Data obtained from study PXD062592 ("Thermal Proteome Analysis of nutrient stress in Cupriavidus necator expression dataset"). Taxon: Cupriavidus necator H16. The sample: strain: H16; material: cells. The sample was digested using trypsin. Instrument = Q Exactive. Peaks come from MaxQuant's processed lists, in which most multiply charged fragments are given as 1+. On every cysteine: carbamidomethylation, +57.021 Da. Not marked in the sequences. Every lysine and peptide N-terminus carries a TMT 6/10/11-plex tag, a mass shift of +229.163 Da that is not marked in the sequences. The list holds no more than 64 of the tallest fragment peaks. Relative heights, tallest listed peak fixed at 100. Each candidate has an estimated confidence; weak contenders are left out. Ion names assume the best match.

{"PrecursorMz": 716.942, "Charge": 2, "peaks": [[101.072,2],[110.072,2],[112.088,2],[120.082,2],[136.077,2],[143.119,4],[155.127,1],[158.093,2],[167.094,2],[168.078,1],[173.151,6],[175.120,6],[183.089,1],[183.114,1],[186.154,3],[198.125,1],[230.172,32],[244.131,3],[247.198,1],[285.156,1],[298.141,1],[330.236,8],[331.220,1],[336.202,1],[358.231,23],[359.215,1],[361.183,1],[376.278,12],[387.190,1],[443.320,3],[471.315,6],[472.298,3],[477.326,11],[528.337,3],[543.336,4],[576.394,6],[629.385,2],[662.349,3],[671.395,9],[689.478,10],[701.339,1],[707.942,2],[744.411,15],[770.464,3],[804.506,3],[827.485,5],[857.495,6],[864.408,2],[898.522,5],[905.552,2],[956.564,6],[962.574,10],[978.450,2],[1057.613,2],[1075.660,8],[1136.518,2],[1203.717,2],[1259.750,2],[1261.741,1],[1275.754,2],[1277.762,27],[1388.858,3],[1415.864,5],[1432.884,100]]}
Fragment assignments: 376.278 (y1 +K), 477.326 (y2 +T), 576.394 (y3 +V), 689.478 (y4 +L), 804.506 (y5 +D), 905.552 (y6 +T), 962.574 (y7 +G), 1075.660 (y8 +I), 358.231 (b1 +Q), 471.315 (b2 +I), 528.337 (b3 +G), 629.385 (b4 +T), 744.411 (b5 +D), 857.495 (b6 +L), 956.564 (b7 +V), 1057.613 (b8 +T), 330.236 (a1), 443.320 (a2), 707.942 (p-H2O++), 1432.884 (p), 387.190 (internal IGTD), 101.072 (immonium Q), 230.172 (intact tag)
Candidate: QIGTDLVTK [0.99]
Formula: C58[13C]8H115N13[15N]2O19 | Theoretical neutral mass: 1431.8703 Da | Matched intensity: 68% | Bonds covered: 8 of 8 | Species: Cupriavidus necator | Precursor neutral mass: 1431.869 Da | Residues whose order the peaks leave open: none